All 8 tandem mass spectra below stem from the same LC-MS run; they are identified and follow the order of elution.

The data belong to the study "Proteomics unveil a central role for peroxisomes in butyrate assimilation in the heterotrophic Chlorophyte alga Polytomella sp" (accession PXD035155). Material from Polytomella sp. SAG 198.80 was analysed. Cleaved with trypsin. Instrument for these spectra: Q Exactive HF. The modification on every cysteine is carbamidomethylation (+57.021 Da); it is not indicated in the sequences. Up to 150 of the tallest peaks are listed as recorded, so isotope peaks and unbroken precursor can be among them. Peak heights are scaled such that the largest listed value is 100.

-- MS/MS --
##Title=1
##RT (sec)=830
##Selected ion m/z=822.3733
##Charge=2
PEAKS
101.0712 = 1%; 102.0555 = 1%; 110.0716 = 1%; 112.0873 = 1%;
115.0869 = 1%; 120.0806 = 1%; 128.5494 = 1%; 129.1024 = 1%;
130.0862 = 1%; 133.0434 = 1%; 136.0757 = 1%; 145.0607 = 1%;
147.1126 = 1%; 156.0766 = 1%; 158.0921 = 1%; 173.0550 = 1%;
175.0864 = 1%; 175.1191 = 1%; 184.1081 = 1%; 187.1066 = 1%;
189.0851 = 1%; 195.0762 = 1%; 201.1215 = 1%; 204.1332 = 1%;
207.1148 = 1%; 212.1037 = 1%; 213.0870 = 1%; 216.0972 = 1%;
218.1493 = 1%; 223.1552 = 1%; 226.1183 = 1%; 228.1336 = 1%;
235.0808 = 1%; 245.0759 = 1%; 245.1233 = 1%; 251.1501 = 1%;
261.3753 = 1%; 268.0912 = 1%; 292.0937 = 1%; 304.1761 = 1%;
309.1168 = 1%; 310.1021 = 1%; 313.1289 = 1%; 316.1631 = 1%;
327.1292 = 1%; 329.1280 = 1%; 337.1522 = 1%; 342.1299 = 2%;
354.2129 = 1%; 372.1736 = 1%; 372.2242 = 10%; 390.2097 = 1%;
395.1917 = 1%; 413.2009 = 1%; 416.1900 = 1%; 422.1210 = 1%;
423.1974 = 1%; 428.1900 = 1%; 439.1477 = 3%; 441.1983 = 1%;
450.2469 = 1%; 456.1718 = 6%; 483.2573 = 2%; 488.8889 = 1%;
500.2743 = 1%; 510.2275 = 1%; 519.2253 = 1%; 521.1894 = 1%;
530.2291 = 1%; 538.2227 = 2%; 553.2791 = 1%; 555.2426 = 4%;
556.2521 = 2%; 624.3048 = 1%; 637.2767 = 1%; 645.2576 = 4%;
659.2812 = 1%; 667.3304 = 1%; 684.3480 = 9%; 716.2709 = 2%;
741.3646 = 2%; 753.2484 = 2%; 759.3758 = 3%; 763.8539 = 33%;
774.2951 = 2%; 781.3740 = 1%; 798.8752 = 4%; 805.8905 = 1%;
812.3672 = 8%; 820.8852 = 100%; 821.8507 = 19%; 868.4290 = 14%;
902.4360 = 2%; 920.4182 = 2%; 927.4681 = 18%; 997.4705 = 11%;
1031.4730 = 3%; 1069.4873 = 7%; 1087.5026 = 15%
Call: DGSRNDEPFAYQSR selected as M+2, almost certain, 99%
Mods: none
Backbone bonds with an ion: 10 of 13
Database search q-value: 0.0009
Assignments: y13^2 763.8539, y7 868.4290, y8 997.4705, p-H2O^2 812.3672, NDEP internal 456.1718, b6 645.2576, b7 774.2951, DEP internal 342.1299, b5 530.2291, y4 553.2791, y5 624.3048, y1 175.1191, b4 416.1900, y3 390.2097, immonium Y 136.0757, PFA internal 316.1631, y1-NH3 158.0921, y2-NH3 245.1233, b2 173.0550, immonium R-NH3 112.0873, immonium Q 101.0712, immonium F 120.0806, immonium E 102.0555, a2 145.0607

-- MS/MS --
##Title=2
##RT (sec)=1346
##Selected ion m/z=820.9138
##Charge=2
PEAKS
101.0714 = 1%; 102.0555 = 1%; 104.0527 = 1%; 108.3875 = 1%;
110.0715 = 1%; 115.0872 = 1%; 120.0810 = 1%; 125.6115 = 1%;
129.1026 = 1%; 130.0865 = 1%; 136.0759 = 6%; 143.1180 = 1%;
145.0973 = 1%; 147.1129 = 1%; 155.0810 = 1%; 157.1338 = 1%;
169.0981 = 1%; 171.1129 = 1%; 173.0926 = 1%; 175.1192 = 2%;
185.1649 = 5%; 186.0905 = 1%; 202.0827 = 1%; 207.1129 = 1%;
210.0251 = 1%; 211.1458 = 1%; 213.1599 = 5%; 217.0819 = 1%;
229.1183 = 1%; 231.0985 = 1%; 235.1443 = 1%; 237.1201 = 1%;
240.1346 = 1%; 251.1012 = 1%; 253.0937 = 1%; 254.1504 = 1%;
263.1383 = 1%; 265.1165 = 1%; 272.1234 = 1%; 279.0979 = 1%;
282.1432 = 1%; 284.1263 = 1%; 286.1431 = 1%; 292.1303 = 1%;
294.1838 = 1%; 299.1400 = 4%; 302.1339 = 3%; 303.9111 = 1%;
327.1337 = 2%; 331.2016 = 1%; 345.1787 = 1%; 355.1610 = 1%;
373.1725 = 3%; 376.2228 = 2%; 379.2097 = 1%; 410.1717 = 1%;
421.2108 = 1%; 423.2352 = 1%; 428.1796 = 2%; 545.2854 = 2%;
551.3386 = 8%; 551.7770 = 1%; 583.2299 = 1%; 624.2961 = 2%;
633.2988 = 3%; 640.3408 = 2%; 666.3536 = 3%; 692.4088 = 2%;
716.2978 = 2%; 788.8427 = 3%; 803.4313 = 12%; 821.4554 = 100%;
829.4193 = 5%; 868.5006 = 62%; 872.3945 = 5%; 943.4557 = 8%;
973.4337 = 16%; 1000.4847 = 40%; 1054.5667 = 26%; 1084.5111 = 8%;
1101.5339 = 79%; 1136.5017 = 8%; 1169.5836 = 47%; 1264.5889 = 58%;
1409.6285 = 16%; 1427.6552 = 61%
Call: LVYYTGNYDTFRK selected as M+1, almost certain, 99%
Mods: none
Backbone bonds with an ion: 8 of 12
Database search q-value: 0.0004
Assignments: y9 1101.5339, y11 1427.6552, y10 1264.5889, y8 1000.4847, y7 943.4557, y9-NH3 1084.5111, immonium Y 136.0759, b2 213.1599, a2 185.1649, y6 829.4193, YY-CO internal 299.1400, y5 666.3536, YY internal 327.1337, y10-NH3^2 624.2961, b3 376.2228, b5 640.3408, YYT internal 428.1796, y1-H2O 129.1026, YYT-H2O internal 410.1717, y1 147.1129, VY internal 263.1383, VY-CO internal 235.1443, YT internal 265.1165, immonium F 120.0810, DT internal 217.0819, YD internal 279.0979, YD-CO internal 251.1012, y1-NH3 130.0865

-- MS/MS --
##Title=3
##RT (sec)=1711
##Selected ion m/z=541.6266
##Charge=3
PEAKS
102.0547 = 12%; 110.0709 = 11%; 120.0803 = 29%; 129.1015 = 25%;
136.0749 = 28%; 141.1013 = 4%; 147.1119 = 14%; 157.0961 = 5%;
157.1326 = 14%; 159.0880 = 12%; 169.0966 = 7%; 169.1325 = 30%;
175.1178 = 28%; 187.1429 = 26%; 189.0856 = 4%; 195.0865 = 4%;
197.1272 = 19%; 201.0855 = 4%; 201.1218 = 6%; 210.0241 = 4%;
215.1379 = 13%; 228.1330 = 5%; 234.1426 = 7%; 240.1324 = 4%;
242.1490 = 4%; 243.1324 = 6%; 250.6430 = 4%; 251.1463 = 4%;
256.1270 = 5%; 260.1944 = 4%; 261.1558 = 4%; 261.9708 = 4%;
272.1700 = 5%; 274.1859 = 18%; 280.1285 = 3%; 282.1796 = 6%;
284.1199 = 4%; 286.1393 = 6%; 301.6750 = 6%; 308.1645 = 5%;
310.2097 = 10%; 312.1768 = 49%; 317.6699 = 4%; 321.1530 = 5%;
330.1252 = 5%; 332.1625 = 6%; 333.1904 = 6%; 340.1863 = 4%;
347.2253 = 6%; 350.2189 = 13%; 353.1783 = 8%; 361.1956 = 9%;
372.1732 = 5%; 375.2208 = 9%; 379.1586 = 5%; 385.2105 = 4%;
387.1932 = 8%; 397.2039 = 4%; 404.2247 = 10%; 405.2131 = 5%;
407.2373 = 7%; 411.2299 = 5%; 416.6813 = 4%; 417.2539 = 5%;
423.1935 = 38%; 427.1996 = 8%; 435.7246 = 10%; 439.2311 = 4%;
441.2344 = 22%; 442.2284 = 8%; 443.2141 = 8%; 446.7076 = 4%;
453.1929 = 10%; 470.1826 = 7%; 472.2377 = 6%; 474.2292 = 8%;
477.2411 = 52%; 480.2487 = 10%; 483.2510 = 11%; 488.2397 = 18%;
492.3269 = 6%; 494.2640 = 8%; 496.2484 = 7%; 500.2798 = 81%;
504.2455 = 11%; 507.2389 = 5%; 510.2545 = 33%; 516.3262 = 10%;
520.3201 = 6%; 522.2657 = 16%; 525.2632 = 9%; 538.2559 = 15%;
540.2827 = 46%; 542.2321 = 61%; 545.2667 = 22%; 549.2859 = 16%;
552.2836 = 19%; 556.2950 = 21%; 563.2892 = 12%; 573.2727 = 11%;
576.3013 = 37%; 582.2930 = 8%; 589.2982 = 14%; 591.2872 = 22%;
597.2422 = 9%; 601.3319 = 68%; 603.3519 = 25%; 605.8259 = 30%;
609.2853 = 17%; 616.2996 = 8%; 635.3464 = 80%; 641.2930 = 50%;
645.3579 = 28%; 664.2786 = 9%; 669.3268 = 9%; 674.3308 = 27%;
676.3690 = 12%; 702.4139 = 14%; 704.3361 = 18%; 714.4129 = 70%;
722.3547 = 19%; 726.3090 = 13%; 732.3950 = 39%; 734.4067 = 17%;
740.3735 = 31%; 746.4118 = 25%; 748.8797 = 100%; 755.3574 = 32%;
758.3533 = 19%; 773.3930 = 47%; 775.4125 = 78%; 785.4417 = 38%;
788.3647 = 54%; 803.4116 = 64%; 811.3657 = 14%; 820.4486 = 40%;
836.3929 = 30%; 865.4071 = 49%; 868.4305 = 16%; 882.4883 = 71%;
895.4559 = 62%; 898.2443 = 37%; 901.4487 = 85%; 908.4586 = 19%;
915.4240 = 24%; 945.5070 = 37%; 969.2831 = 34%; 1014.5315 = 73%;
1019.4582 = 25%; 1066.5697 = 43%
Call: LLEEAPSPALTPEVR selected as M+1, almost certain, 99%
Mods: none
Backbone bonds with an ion: 8 of 14
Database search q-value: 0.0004
Assignments: y4 500.2798, b6-H2O 635.3464, y8 882.4883, y6 714.4129, y5 601.3319, y10 1066.5697, y7 785.4417, b7 740.3735, y1 175.1178, LTPE internal 441.2344, b5 556.2950, b7-H2O 722.3547, b9 908.4586, y2 274.1859, immonium E 102.0547, y4-NH3 483.2510, APSP internal 353.1783, LEEA internal 443.2141, PAL internal 282.1796, EEA internal 330.1252, LEE internal 372.1732, APS internal 256.1270, y4^2 250.6430, y3-H2O 385.2105, y4^2+i 251.1463

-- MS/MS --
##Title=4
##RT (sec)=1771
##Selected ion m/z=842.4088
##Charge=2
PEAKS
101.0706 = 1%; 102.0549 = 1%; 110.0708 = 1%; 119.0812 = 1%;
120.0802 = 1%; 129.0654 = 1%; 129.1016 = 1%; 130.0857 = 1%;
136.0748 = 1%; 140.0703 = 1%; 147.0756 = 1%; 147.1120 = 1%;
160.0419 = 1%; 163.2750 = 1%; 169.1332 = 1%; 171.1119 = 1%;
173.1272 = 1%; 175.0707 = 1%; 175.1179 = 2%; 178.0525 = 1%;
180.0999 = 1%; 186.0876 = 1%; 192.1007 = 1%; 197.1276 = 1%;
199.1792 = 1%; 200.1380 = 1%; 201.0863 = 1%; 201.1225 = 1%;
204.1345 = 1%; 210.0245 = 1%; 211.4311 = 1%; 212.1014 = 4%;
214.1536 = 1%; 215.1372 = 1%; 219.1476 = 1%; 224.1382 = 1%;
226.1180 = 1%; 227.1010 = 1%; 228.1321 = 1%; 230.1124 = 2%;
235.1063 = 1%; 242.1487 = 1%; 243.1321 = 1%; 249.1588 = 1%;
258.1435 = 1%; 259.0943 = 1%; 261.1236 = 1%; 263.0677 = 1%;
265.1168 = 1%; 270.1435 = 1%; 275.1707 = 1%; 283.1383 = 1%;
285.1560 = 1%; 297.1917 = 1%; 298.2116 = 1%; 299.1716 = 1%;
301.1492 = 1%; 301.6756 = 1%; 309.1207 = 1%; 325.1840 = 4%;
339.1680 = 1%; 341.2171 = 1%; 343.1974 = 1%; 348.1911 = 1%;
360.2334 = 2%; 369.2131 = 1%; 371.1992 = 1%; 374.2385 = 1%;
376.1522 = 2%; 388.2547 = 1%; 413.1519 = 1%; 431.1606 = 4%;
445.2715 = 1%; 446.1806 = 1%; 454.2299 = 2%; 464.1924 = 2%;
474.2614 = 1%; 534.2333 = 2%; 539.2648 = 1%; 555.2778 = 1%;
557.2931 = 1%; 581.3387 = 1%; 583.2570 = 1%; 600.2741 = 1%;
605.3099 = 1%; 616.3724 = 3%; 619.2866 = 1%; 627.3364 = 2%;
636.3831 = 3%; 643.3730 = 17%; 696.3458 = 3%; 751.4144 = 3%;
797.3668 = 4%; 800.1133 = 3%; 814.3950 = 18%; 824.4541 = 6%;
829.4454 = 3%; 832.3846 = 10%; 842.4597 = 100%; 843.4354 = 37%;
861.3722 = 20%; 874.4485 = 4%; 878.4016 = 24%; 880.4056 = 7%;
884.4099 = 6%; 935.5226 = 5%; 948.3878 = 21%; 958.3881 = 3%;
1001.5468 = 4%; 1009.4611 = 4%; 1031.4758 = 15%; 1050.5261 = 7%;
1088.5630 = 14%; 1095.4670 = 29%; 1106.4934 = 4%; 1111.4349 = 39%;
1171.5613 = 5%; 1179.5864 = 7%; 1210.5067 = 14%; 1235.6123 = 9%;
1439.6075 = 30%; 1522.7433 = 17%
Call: QTAM(+15.99)FSATWPTAVQK selected as M+1, highly likely, 90%
Mods: oxidation on M4
Backbone bonds with an ion: 10 of 14
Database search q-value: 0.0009
Assignments: y6 643.3730, y10 1088.5630, y9 1001.5468, b2-H2O 212.1014, b4-NH3 431.1606, y7 829.4454, b2 230.1124, y1-H2O 129.1016, y2-NH3 258.1435, y4 445.2715, y2 275.1707, immonium F 120.0802, y3 374.2385, y1 147.1120, b3 301.1492, b3-H2O 283.1383, a1 101.0706, y1-NH3 130.0857

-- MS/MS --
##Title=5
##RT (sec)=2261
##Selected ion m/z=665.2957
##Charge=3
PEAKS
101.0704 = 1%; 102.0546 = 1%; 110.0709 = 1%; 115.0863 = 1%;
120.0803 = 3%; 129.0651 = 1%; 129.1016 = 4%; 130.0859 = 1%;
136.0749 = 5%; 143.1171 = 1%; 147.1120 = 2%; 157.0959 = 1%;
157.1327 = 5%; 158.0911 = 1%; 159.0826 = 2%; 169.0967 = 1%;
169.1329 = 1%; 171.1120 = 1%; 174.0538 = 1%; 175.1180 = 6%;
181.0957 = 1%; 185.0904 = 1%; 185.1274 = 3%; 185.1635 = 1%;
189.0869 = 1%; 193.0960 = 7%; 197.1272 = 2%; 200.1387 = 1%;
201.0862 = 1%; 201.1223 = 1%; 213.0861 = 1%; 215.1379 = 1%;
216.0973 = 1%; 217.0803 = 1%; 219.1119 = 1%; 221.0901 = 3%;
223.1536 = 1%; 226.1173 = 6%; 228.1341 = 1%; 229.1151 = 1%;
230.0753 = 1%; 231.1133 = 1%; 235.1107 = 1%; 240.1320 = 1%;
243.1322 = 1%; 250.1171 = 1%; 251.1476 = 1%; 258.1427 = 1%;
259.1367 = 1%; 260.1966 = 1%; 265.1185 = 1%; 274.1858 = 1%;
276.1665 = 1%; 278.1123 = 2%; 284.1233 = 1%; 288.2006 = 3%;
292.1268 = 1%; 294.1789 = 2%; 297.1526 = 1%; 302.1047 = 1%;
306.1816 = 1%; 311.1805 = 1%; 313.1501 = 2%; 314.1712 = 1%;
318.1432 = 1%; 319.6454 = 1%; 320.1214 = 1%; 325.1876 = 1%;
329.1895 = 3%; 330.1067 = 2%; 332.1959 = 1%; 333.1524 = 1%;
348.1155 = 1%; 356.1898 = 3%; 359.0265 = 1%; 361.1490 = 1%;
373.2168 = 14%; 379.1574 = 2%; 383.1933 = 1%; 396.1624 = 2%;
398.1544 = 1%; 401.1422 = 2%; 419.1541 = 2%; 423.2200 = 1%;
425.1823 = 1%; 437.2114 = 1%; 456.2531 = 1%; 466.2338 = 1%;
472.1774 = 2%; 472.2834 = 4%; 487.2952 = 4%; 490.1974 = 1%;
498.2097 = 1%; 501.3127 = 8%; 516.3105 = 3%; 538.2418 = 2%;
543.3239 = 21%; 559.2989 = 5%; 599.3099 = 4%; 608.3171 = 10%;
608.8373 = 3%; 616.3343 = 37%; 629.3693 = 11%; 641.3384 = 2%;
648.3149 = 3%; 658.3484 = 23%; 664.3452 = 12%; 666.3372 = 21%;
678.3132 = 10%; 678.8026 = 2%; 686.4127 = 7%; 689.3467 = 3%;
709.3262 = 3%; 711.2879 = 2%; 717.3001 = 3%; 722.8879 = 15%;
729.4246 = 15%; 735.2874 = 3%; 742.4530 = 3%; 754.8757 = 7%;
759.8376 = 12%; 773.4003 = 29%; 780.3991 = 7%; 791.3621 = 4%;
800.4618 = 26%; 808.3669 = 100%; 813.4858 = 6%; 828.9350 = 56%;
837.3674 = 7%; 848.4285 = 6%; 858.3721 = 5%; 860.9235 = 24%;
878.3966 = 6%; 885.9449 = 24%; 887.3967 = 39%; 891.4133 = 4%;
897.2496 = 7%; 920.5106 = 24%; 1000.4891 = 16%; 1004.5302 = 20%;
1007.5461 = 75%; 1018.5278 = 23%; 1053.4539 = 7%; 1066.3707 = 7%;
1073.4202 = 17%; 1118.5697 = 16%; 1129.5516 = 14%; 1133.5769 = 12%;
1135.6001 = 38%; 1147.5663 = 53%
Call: GYGTPYGFENLDDAVPTR with a sodium ion in place of a proton (+21.982 Da) (unlocalised), highly likely, 90%
Assignments: y14^2 808.3669, y16^2 887.3967, y6 658.3484, y5 543.3239, y9 1000.4891, y3 373.2168, y13^2 759.8376, y12^2 678.3132, a2 193.0960, y1 175.1180, y16-H2O^2 878.3966, immonium Y 136.0749, y4 472.2834, y3-NH3 356.1898, immonium F 120.0803, b2 221.0901, b4 379.1574, b3 278.1123, a3 250.1171, b4-H2O 361.1490, y2 276.1665, y1-NH3 158.0911, PYG internal 318.1432, y4-NH3^2 228.1341, y2-NH3 259.1367

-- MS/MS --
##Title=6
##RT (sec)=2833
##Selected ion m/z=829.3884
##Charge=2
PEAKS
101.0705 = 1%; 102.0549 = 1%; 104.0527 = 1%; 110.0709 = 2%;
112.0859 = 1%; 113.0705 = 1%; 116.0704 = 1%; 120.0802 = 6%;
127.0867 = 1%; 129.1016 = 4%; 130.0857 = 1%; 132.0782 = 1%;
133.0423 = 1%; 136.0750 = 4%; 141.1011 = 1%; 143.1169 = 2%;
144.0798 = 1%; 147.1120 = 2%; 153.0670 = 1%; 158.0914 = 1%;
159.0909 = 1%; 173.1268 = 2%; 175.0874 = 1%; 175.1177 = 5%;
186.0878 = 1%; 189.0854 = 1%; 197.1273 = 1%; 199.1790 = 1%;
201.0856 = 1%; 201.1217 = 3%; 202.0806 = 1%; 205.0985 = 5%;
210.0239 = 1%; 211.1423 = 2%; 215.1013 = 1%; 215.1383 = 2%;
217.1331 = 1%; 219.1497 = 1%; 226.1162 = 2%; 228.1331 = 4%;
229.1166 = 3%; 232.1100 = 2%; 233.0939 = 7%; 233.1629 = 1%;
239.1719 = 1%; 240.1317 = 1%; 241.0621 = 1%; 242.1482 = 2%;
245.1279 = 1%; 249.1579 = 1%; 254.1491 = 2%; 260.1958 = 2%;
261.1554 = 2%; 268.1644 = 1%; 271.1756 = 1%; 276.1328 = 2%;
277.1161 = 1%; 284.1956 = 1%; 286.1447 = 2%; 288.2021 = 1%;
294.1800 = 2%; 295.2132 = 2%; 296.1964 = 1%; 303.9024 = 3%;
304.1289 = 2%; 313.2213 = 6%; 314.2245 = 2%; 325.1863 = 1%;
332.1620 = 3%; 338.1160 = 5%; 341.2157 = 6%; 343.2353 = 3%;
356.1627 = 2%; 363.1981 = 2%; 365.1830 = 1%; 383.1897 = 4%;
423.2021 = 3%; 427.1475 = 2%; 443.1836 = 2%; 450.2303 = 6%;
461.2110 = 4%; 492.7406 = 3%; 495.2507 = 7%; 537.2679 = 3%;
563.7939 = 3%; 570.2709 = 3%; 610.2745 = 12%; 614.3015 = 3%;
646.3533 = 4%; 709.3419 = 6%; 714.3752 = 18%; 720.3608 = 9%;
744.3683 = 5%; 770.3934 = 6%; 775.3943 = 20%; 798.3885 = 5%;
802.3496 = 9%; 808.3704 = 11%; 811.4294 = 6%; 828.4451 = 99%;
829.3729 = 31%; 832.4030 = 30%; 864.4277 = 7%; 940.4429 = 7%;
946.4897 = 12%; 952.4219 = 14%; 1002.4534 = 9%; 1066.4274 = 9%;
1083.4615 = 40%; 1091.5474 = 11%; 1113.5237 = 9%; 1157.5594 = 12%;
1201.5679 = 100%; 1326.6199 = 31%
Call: TMVEIMNEVDSNFK selected as M+1, almost certain, 99%
Mods: none
Backbone bonds with an ion: 10 of 13
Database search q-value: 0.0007
Assignments: y9 1083.4615, y8 952.4219, y5 610.2745, b7-NH3 802.3496, y9-NH3 1066.4274, b2 233.0939, y4 495.2507, y6 709.3419, immonium F 120.0802, a2 205.0985, y1-H2O 129.1016, b4 461.2110, b3 332.1620, b4-H2O 443.1836, y1 147.1120, y2 294.1800, y1-NH3 130.0857, immonium E 102.0549, immonium M 104.0527

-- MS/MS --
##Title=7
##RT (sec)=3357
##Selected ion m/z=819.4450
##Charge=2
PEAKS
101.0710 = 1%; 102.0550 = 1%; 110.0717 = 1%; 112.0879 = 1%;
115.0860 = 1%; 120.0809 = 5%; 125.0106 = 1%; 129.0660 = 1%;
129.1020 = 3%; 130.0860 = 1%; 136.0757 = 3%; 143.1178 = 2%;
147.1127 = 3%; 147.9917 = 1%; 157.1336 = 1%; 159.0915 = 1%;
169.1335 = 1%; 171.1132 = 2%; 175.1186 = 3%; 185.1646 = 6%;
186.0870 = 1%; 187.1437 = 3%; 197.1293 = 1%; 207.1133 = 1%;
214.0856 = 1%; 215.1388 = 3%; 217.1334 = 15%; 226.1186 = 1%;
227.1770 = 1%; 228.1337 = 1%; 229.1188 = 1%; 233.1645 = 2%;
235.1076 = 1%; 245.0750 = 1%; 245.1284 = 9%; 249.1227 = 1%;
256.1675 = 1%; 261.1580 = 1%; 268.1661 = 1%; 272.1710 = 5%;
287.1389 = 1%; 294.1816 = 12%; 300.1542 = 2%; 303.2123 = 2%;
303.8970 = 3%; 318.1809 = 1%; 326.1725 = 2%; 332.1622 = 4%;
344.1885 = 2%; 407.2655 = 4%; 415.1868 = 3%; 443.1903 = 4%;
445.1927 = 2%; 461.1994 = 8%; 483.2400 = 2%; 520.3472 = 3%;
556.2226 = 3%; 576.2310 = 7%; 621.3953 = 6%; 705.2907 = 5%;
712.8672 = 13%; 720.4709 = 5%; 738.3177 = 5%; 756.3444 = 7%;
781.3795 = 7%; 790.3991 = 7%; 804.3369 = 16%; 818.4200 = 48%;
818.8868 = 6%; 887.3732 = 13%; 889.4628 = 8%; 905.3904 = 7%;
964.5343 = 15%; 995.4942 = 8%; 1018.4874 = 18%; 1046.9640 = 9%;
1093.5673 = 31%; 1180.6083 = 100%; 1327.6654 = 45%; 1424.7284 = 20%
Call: IVPFSEDEVTLIFK selected as M+1, almost certain, 99%
Mods: none
Backbone bonds with an ion: 11 of 13
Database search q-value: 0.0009
Assignments: y10 1180.6083, y11 1327.6654, y9 1093.5673, y12 1424.7284, y8 964.5343, PF-CO internal 217.1334, y12^2 712.8672, y2 294.1816, PF internal 245.1284, PFSE internal 461.1994, PFSED internal 576.2310, y5 621.3953, a2 185.1646, immonium F 120.0809, y6 720.4709, y3 407.2655, PFS internal 332.1622, y4 520.3472, y1 147.1127, TL internal 215.1388, TL-CO internal 187.1437, y1-H2O 129.1020, IF-CO internal 233.1645, DEVT internal 445.1927, FS internal 235.1076, IF internal 261.1580, VP internal 197.1293, y1-NH3 130.0860, VP-CO internal 169.1335, EV internal 229.1188, LI internal 227.1770, ED internal 245.0750, FS-CO internal 207.1133, immonium E 102.0550

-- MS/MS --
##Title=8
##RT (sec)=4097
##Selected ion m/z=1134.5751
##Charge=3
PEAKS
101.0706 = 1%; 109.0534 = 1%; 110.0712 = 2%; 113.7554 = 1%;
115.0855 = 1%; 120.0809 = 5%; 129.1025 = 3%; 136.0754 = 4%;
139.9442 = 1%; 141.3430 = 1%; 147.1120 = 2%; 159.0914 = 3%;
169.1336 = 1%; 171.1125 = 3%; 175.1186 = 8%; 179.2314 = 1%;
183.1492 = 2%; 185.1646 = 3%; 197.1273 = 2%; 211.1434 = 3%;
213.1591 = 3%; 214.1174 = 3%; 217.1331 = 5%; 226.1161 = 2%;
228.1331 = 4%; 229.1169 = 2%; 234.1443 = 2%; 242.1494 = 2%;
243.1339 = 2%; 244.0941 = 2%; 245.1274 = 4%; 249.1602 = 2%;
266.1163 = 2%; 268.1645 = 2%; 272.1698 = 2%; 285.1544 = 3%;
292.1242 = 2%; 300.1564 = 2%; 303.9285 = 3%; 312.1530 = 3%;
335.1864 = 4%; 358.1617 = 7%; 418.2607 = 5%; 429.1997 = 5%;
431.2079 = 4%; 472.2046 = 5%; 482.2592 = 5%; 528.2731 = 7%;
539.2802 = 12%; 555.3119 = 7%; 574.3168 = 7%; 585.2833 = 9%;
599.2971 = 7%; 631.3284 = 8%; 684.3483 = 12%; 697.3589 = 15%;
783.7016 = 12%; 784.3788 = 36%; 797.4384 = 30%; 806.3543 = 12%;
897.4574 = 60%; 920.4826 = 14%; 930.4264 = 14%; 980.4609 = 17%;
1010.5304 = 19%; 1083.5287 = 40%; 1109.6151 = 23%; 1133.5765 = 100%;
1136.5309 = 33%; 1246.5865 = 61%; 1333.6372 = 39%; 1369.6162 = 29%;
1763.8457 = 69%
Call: VIVEENLVNVAEIDVPFWSYWLSSAGFTSK selected as M+2, almost certain, 99%
Mods: none
Backbone bonds with an ion: 14 of 29
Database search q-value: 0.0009
Assignments: y15 1763.8457, y9 897.4574, y10 1083.5287, y12 1333.6372, y8 784.3788, b7 797.4384, b10 1109.6151, y17-H2O^2 980.4609, y5 539.2802, b6 684.3483, VEE internal 358.1617, immonium F 120.0809, VEEN internal 472.2046, y4 482.2592, PF-CO internal 217.1331, PF internal 245.1274, y3 335.1864, PFW internal 431.2079, NL internal 228.1331, immonium Y 136.0754, y1-H2O 129.1025, b2 213.1591, immonium W 159.0914, DVP internal 312.1530, a2 185.1646, VN internal 214.1174, NVA internal 285.1544, VA internal 171.1125, VAE internal 300.1564, y1 147.1120, VP internal 197.1273, y2 234.1443, VE internal 229.1169, EI internal 243.1339, EN internal 244.0941, VP-CO internal 169.1336